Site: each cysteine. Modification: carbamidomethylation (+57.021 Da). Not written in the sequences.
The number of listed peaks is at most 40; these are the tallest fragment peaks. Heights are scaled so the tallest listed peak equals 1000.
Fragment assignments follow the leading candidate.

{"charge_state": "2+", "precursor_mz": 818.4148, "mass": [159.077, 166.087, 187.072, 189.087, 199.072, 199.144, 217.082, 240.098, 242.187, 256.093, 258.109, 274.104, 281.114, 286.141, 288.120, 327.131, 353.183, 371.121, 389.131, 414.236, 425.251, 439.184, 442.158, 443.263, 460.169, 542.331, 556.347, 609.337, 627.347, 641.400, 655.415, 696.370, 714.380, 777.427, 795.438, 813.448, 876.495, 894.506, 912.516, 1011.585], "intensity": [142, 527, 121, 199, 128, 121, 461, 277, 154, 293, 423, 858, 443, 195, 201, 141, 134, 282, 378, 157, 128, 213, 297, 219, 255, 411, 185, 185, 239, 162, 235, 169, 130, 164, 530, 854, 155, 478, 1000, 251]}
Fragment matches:
912.516  b9
274.104  int DTG
813.448  b8
795.438  b8-H2O
166.087  y1
894.506  b9-H2O
217.082  int DT
281.114  y2
258.109  b2
389.131  int DTGD
256.093  int DTG-H2O
240.098  b2-H2O
1011.585  b10
627.347  b6
439.184  y4
288.120  int ADT
189.087  int DT-CO
286.141  int VAD
609.337  b6-H2O
696.370  b7-H2O
242.187  int LK
159.077  int AS
353.183  b3-H2O
714.380  b7
199.072  int DT-H2O
199.144  int VV
187.072  int AD
Interpretation: EQLKGASVVVADTGDF
Match confidence: 99%
Mods: none
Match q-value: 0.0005
Organism: Caenorhabditis elegans
Residues the ladder does not order: E1-Q2, L3-A6, A11-D12, T13-G14

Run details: Material from Caenorhabditis elegans was analysed. Recorded for this sample: strain: syp-4::ha(ie29); gfp::cosa-1(meIs8); genotype: HA-tagged SYP-4, GFP-tagged COSA-1; material: meiotic nuclei from germline; time: young adult (48 hours after L1); medium: peptone-enriched nematode growth medium with E. coli OP50; treatment: bait: anti-HA antibody (SYP-4::HA); extract: anti-HA immunoprecipitation, in-gel digestion. Digestion: chymotrypsin.